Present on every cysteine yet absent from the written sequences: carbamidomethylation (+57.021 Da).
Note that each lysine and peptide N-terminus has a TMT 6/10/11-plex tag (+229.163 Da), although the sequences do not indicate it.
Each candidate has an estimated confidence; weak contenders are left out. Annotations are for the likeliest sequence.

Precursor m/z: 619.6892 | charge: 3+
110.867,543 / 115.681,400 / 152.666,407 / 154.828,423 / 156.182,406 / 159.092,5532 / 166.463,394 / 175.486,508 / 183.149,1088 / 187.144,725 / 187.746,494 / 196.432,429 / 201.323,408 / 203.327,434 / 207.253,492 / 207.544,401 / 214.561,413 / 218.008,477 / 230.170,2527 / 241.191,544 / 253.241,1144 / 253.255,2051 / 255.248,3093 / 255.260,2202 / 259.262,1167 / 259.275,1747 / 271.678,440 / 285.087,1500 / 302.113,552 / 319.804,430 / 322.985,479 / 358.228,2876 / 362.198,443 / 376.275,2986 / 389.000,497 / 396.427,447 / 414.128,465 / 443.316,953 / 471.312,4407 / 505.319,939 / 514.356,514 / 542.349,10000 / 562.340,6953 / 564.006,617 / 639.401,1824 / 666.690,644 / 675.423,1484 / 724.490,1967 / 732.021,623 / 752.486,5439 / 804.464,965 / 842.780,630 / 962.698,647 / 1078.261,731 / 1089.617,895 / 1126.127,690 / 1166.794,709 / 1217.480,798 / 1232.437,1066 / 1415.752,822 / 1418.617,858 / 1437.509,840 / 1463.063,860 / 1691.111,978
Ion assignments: {"y1 +K": 376.275, "y2 +E": 505.319, "y3 +G": 562.340, "y4 +L": 675.423, "y5 +E": 804.464, "b1 +Q": 358.228, "b2 +L": 471.312, "b3 +A": 542.349, "b4 +P": 639.401, "b5 +I": 752.486, "a2": 443.316, "a3": 514.356, "a5": 724.490, "int WD": 302.113, "immonium W": 159.092, "intact tag": 230.170}
Ranking:
1. QLAPIWDELGEK | 0.99
Modifications: only the fixed ones; Monoisotopic mass: 1856.0449 Da; Precursor mass error: +0.4 ppm; Intensity explained: 57%; Bond coverage: 10 of 11; Precursor neutral mass: 1856.046 Da; Stretches of unproven order: W6-D7

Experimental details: The biological material was derived from Mytilus galloprovincialis. The sample: material: oocytes; multiplexed conditions: seawater control, DMSO 1.5 M, ethylene glycol 1.5 M, each cryoprotectant with flash freezing or monitored slow freezing; fraction: 4. Peptides were produced with trypsin as the protease. Spectra from LTQ Orbitrap Elite.